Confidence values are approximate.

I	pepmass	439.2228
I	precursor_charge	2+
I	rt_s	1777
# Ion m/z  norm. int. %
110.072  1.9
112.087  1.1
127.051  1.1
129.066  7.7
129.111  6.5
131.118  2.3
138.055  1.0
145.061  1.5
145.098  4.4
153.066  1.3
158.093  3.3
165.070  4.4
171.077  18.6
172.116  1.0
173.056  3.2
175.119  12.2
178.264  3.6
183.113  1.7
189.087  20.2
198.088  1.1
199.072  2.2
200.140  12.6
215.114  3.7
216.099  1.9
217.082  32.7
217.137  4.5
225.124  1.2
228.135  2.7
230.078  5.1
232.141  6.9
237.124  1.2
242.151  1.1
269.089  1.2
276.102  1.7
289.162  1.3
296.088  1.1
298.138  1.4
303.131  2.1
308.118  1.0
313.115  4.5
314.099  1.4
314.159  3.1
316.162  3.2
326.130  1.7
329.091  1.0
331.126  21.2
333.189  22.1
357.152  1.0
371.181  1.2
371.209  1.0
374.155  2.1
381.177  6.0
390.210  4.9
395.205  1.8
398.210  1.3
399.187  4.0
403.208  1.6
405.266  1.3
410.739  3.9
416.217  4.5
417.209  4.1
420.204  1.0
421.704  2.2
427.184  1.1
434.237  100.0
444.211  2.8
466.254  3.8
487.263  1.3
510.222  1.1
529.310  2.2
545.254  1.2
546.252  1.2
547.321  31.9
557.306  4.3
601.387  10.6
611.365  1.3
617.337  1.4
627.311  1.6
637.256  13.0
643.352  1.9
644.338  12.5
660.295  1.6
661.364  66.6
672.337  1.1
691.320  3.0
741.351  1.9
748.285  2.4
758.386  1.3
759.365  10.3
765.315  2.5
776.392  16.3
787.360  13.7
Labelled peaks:
175.12: y1
232.14: y2
333.19: y3
434.24: y4
547.32: y5
661.36: y6
776.39: y7
217.08: b2
331.13: b3
444.21: b4
545.25: b5
158.09: y1-NH3
215.11: y2-NH3
316.16: y3-NH3
417.21: y4-NH3
529.31: y5-H2O
643.35: y6-H2O
644.34: y6-NH3
758.39: y7-H2O
759.37: y7-NH3
199.07: b2-H2O
313.12: b3-H2O
314.10: b3-NH3
427.18: b4-NH3
189.09: a2
303.13: a3
416.22: a4
200.14: internal NI-CO
228.14: internal NI
230.08: internal DN
112.09: imm. R-NH3
Call: TDNITTGR
P(correct): 99%
Chemical formula: C34H60N12O15; Monoisotopic mass: 876.4301 Da; Bonds covered: 7 of 7; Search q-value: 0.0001; Source protein: CTP synthase (pyrG, Q2K871); Location: 86-93; Measured neutral mass: 876.431 Da; Order taken from the database: none

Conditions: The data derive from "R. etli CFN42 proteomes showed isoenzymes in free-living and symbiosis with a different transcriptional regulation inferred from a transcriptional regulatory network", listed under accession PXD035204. Source species: Rhizobium etli CFN 42. Experimental condition: strain: CFN42; material: free-living cells; setting: free-living culture; time: 6 h growth; medium: minimal medium with ammonium chloride and succinate. Digestion enzyme: trypsin. MS/MS on LTQ, fragmentation by HCD.